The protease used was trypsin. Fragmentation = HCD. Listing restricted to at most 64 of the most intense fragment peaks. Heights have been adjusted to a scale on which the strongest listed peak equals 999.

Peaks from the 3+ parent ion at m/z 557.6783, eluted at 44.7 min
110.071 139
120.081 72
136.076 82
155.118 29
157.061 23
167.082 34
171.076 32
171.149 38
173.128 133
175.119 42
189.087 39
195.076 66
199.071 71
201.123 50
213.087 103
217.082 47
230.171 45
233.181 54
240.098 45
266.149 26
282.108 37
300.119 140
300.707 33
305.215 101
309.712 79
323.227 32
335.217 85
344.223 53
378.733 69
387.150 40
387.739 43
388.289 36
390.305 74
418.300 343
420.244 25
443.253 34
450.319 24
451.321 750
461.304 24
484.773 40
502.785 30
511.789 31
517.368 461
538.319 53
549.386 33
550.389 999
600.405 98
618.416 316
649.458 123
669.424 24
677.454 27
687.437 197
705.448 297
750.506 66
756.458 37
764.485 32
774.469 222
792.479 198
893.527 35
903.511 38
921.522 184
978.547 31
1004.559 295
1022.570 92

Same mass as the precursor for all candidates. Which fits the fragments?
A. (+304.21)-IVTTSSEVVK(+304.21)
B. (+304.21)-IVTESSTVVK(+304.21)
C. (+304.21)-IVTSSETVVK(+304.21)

Chosen: C ((+304.21)-IVTSSETVVK(+304.21)). b and y ions matched: 8 for A, 9 for B and 11 for C.

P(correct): 99%
Ion assignments: 171.076 int. TS-H2O; 173.128 int. VT-CO; 189.087 int. TS; 199.071 int. SE-H2O; 201.123 int. VT; 217.082 int. SE; 305.215 intact tag; 390.305 a1+; 418.300 b1+; 451.321 y1+; 517.368 b2+; 550.389 y2+; 600.405 b3-H2O+; 618.416 b3+; 649.458 y3+; 677.454 a4+; 687.437 b4-H2O+; 705.448 b4+; 750.506 y4+; 764.485 a5+; 774.469 b5-H2O+; 792.479 b5+; 893.527 a6+; 903.511 b6-H2O+; 921.522 b6+; 1004.559 b7-H2O+; 1022.570 b7+